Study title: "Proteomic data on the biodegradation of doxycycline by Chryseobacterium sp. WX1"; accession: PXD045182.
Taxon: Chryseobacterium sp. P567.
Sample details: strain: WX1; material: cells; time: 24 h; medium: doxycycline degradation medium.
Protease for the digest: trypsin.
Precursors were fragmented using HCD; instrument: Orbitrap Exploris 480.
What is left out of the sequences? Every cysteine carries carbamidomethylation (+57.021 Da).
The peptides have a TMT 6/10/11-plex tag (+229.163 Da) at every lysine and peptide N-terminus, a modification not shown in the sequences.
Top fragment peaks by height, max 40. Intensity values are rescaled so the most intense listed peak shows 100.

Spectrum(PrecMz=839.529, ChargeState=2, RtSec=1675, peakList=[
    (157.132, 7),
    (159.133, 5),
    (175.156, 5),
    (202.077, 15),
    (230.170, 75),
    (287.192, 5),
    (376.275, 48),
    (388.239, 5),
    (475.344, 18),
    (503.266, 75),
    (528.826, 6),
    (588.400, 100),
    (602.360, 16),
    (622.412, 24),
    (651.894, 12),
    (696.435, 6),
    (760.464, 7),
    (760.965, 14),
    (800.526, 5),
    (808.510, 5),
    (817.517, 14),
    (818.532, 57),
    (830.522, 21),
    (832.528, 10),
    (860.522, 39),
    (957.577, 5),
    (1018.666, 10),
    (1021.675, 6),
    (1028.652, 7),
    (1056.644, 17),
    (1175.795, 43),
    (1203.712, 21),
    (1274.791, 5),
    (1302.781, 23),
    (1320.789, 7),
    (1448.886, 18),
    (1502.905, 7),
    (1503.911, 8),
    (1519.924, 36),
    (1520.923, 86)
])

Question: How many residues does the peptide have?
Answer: 9 residues long.

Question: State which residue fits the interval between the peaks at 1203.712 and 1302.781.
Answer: A difference of 99.069 is observed; it matches valine (V), residue mass 99.068.

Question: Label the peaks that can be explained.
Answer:
376.275 y1
475.344 y2
622.412 y3
818.532 y5
1175.795 y6
588.400 y6(2+)
696.435 y8(2+)
287.192 b1
388.239 b2
503.266 b3
860.522 b4
957.577 b5
1056.644 b6
528.826 b6(2+)
1203.712 b7
602.360 b7(2+)
1302.781 b8
651.894 b8(2+)
832.528 a4
1028.652 a6
1274.791 a8
830.522 parent-H2O(2+)
230.170 tag ion

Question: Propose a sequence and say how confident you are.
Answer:
- GTDKPVFVK (very high)

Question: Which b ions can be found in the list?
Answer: b1, b2, b3, b4, b5, b6, b7 and b8.